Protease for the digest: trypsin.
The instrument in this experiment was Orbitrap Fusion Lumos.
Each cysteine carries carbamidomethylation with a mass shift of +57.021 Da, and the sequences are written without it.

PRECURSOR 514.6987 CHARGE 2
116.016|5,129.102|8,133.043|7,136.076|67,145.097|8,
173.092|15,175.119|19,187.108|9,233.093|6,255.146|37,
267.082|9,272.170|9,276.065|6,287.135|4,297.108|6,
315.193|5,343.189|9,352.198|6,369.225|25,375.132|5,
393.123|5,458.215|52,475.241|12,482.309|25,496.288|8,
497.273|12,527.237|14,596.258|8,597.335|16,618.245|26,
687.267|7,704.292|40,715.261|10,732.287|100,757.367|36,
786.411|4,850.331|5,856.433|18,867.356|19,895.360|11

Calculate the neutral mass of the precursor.
It is 1027.383 Da, since (m/z − 1.00728) × 2 gives that value.

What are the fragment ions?
133.04  Imm-C(cam)
136.08  Imm-Y
276.07  internal DC
297.11  y2
315.19  a2
343.19  b2
458.22  b3
618.25  b4
704.29  a5
715.26  b5-NH3
732.29  b5
867.36  a6
895.36  b6

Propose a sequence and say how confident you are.
1. RWDCNYD (confident, 99%)
Likely also present: TAVCDIPPR, charge 2, m/z 514.76; its peaks: b2 173.09, y1 175.12, y2 272.17, y3 369.23, y4 482.31, y5 597.34, y6 757.37, y7 856.43